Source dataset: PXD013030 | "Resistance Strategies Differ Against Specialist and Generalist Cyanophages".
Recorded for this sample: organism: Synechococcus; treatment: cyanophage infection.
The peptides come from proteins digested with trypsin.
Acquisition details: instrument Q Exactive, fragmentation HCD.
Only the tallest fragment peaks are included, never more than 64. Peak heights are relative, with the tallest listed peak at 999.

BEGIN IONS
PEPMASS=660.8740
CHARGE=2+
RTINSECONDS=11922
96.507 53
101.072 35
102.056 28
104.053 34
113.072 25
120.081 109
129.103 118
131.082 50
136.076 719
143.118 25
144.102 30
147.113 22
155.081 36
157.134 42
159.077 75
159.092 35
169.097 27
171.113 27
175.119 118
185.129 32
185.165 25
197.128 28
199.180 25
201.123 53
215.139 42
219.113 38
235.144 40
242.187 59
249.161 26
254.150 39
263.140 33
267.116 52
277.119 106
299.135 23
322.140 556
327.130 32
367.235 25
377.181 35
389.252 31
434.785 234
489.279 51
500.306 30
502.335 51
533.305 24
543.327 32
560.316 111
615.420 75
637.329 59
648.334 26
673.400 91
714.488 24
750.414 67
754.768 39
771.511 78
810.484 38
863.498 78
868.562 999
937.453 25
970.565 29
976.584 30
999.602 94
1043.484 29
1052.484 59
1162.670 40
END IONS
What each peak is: y3 +TVR[+14.0157] (389.252), y4 +L (502.335), y5 +L (615.420), y6 +V (714.488), y7 +G (771.511), y8 +P (868.562), y8^2 (434.785), y9 +M (999.602), y9^2 (500.306), y10 +Y (1162.670), b2 +SA (159.077), b3 +Y (322.140), a2 (131.082), int(PG) (155.081), int(LT-H2O) (197.128), int(TV) (201.123), int(LT) (215.139), int(PGV) (254.150), int(PGVL) (367.235), imm(M) (104.053), imm(Y) (136.076)
Top hit: SAYMPGVLLTVR[+14.0157], probability 35%